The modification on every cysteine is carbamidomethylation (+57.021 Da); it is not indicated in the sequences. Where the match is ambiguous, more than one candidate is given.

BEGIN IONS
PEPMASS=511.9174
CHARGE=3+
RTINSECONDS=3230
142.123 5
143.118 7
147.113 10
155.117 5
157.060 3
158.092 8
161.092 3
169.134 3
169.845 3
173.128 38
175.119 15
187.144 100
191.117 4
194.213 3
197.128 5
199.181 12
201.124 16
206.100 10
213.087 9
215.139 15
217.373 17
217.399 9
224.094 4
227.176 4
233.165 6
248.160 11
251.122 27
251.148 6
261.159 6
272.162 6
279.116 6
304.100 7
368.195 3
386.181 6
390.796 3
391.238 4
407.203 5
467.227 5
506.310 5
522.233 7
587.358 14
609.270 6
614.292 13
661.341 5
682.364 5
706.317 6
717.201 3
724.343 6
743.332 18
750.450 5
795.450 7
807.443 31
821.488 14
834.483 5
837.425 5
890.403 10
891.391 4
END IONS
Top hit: ITFHITDPSDMTR
Estimated confidence: very high
Modifications: none; Formula: C66H104N18O22S; Intensity explained: 30%; Bonds covered: 6 of 12; Precursor neutral mass: 1532.730 Da; Order not shown by the fragments: I1-T2, F3-D7, M11-T12
What each peak is:
m/z 158.092: y1-NH3
m/z 175.119: y1
m/z 187.144: a2
m/z 197.128: b2-H2O
m/z 215.139: b2
m/z 386.181: int. TFH
m/z 407.203: y3
m/z 522.233: y4
m/z 609.270: y5
m/z 706.317: y6
Apparently also in the isolation window: MFEFYER [z=2] - b2 279.116, y3 467.227, y4 614.292, y5 743.332, y6 890.403

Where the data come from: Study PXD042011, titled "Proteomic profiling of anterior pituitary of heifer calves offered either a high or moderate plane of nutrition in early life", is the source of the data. Sample organism: Bos taurus. Experimental condition: material: anterior pituitary; time: 21 weeks of age. Proteins were proteolysed with trypsin. Spectra were recorded on Q Exactive HF using HCD fragmentation.